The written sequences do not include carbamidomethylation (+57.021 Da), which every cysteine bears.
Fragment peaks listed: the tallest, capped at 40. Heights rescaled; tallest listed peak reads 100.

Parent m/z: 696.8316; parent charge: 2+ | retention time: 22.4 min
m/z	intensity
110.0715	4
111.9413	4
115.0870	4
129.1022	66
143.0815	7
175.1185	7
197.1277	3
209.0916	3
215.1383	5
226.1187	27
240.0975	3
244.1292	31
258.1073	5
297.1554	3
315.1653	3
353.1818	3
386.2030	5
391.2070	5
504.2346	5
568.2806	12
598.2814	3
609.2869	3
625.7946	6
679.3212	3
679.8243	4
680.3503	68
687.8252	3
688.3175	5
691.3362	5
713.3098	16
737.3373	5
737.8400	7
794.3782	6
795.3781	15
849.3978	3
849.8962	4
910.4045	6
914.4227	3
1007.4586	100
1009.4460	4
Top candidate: AADKPDDPNFFR (secure, 99%)
Modified residues: none | Chemical formula: C62H89N17O20 | Intensity explained: 64% | Measured neutral mass: 1391.649 Da | Cleavage: one end was not made by the enzyme | Order not fixed by the main ion series: P8-F11
Peak assignments: a2 at 115.0870, b2 at 143.0815, y1 at 175.1185, b3-18 at 240.0975, internal DK at 244.1292, b3 at 258.1073, internal ADK at 315.1653, b4 at 386.2030, y8^2 at 504.2346, y9^2 at 568.2806, b6 at 598.2814, y10^2 at 625.7946, y5 at 680.3503, p-18^2 at 687.8252, p-17^2 at 688.3175, b7 at 713.3098, y6 at 795.3781, y7 at 910.4045, y8 at 1007.4586

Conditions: Species: Scophthalmus maximus. Recorded for this sample: material: liver lipid droplets; time: 48 hours post-injection; treatment: PBS injection (control). The digesting enzyme was trypsin. Setup: Q Exactive HF, HCD.